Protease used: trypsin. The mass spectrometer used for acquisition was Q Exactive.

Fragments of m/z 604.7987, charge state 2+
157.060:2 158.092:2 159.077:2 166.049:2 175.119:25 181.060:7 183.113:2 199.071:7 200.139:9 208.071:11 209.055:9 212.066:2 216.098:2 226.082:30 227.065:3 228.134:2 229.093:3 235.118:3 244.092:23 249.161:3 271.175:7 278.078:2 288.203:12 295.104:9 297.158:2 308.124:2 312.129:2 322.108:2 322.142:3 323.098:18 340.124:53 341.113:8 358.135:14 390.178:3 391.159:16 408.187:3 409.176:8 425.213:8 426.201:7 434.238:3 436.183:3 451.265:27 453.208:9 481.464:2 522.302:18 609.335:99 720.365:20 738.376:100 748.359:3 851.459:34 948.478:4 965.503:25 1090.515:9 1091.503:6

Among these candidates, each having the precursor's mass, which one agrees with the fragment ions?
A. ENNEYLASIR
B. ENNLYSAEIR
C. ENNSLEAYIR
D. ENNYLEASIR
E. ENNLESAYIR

E fits best. Matching b and y ions: 6 for A, 7 for B, 8 for C, 6 for D and 10 for E.

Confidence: confident
Peaks accounted for: 158.092 = y(1)-NH3, 159.077 = int(SA), 175.119 = y(1), 200.139 = int(NL-CO), 216.098 = a(2), 226.082 = b(2)-H2O, 227.065 = b(2)-NH3, 228.134 = int(NL), 229.093 = int(NN), 244.092 = b(2), 271.175 = y(2)-NH3, 288.203 = y(2), 322.142 = int(SAY), 340.124 = b(3)-H2O, 358.135 = b(3), 434.238 = y(3)-NH3, 451.265 = y(3), 453.208 = b(4)-H2O, 522.302 = y(4), 609.335 = y(5), 720.365 = y(6)-H2O, 738.376 = y(6), 851.459 = y(7), 948.478 = y(8)-NH3, 965.503 = y(8)